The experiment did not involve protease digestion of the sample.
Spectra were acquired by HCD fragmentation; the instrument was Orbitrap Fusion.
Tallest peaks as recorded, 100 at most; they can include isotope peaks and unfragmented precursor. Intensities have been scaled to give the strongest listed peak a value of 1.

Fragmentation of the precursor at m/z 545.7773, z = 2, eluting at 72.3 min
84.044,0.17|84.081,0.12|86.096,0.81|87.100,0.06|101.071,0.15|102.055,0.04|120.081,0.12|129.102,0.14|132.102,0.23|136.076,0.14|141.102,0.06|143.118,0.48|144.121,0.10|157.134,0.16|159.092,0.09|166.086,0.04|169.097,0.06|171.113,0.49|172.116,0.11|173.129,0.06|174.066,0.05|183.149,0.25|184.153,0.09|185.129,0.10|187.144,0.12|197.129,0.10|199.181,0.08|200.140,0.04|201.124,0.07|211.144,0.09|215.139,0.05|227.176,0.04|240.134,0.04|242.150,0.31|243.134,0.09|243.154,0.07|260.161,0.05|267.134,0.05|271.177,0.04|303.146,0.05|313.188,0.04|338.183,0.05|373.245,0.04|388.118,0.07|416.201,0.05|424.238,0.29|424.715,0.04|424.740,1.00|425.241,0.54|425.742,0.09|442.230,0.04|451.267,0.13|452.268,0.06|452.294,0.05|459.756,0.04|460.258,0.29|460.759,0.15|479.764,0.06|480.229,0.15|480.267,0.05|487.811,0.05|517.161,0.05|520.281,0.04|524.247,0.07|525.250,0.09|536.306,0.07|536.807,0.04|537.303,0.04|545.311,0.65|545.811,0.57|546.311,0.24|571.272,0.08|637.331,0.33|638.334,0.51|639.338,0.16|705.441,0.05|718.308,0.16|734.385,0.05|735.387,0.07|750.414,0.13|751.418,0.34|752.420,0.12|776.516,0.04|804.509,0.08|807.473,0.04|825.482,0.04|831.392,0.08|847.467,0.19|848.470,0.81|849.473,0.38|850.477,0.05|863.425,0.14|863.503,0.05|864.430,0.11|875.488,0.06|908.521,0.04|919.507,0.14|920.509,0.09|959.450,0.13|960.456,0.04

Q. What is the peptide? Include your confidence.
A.
- ALQEEM[Oxidation]LQL, probability 99%

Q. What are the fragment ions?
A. 84.04 = immonium E-H2O, 86.10 = immonium L/I, 87.10 = immonium L/I M+1, 101.07 = immonium Q, 102.06 = immonium E, 132.10 = y1+, 157.13 = a2+, 185.13 = b2+, 243.13 = y2-NH3+, 260.16 = y2+, 313.19 = b3+, 373.25 = y3+, 442.23 = b4+, 520.28 = y4+, 571.27 = b5+, 718.31 = b6+, 831.39 = b7+, 959.45 = b8+, 960.46 = b8+ M+1
Likely co-fragmented peptide: GLAPLGEYRL [z=2] - 171.11 = b2+, 242.15 = b3+, 451.27 = y3+, 637.33 = y5+, 750.41 = y6+, 847.47 = y7+